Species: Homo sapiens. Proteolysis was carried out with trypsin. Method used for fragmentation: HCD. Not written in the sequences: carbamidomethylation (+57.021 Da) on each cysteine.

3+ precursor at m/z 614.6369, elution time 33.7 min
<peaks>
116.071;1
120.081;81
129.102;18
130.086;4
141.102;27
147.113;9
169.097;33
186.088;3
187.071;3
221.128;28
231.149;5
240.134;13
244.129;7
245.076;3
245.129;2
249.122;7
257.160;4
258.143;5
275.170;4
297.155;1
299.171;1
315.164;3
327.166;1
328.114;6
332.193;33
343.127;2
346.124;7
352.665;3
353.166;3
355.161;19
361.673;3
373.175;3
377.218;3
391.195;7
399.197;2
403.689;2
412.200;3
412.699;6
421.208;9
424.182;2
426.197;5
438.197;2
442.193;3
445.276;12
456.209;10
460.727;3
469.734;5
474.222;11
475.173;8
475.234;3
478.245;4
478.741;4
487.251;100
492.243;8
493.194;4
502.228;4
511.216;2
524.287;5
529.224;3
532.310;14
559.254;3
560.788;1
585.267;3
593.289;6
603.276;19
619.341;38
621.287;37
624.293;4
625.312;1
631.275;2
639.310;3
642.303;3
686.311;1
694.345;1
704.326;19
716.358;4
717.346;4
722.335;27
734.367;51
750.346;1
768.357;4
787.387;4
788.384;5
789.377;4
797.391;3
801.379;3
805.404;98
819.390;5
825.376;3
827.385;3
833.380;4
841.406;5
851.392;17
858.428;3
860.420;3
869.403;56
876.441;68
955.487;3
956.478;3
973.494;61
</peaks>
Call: TFKDETFPAADSSIGQK
How sure: firm, 99%
Chemical formula: C81H124N20O29
Calculated mass: 1840.8843 Da
Error: +2.5 ppm
Bonds covered: 15 of 16
Protein: Calpain-13 (CAPN13, Q6MZZ7)
Residues: 34-50
Organism: Homo sapiens
Observed mass: 1840.889 Da
Annotated peaks: 147.113 -> y1; 275.170 -> y2; 332.193 -> y3; 445.276 -> y4; 532.310 -> y5; 619.341 -> y6; 734.367 -> y7; 805.404 -> y8; 876.441 -> y9; 973.494 -> y10; 487.251 -> y10²⁺; 560.788 -> y11²⁺; 797.391 -> y15²⁺; 249.122 -> b2; 377.218 -> b3; 492.243 -> b4; 621.287 -> b5; 722.335 -> b6; 361.673 -> b6²⁺; 869.403 -> b7; 129.102 -> y1-H2O; 130.086 -> y1-NH3; 257.160 -> y2-H2O; 258.143 -> y2-NH3; 315.164 -> y3-NH3; 716.358 -> y7-H2O; 717.346 -> y7-NH3; 787.387 -> y8-H2O; 788.384 -> y8-NH3; 858.428 -> y9-H2O; 955.487 -> y10-H2O; 478.245 -> y10-H2O²⁺; 478.741 -> y10-NH3²⁺; 603.276 -> b5-H2O; 704.326 -> b6-H2O; 352.665 -> b6-H2O²⁺; 851.392 -> b7-H2O; 426.197 -> b7-H2O²⁺; 221.128 -> a2; 593.289 -> a5; 694.345 -> a6; 841.406 -> a7; 141.102 -> PA-CO internal; 169.097 -> PA internal; 186.088 -> GQ internal; 187.071 -> AD internal; 240.134 -> PAA internal; 244.129 -> KD internal; 245.076 -> DE internal; 245.129 -> FP internal; 299.171 -> IGQ internal; 328.114 -> DET-H2O internal; 346.124 -> DET internal; 355.161 -> PAAD internal; 391.195 -> FKD internal; 442.193 -> PAADS internal; 474.222 -> KDET internal; 493.194 -> DETF internal; 529.224 -> PAADSS internal; 120.081 -> immonium F